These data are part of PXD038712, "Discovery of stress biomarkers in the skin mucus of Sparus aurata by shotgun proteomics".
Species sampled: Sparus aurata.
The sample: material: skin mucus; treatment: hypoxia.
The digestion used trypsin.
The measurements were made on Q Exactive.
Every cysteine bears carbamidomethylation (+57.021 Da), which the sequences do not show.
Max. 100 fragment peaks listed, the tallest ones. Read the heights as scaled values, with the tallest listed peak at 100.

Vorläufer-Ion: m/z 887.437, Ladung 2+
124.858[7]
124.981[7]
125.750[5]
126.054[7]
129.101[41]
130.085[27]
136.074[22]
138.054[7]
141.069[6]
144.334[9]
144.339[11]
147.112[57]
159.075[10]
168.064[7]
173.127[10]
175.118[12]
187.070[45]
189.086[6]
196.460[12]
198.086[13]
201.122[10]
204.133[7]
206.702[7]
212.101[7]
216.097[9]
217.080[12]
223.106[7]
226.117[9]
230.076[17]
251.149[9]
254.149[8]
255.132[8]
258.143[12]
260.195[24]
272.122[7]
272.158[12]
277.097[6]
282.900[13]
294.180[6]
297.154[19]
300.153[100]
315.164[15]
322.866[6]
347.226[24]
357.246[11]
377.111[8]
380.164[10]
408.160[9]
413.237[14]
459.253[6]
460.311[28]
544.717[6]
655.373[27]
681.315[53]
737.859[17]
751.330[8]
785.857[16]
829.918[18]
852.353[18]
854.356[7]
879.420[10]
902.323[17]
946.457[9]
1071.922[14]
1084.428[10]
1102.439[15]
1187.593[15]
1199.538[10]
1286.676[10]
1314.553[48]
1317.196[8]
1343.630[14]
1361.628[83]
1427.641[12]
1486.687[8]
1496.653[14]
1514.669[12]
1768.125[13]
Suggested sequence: DALLPCDREEDISIK - secure, 99%
Modifications: only the fixed ones
Chemical formula: C74H124N20O28S
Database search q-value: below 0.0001
Protein match: Alpha-2-macroglobulin-like (LOC115574604, A0A671U9S6)
Residues: 462-476
Residues the ladder does not order: P5-E10
Fragment matches:
y(1)-H2O: 129.101
y(1)-NH3: 130.085
y(1): 147.112
a(2): 159.075
internal-IS-CO: 173.127
b(2): 187.070
internal-IS: 201.122
y(2): 260.195
a(3): 272.158
b(3): 300.153
y(3): 347.226
b(4): 413.237
y(4): 460.311
y(11)++: 681.315
y(12)++: 737.859
y(14)++: 829.918
b(10): 1199.538
b(11): 1314.553
y(11): 1361.628
b(12): 1427.641
b(13)-H2O: 1496.653
b(13): 1514.669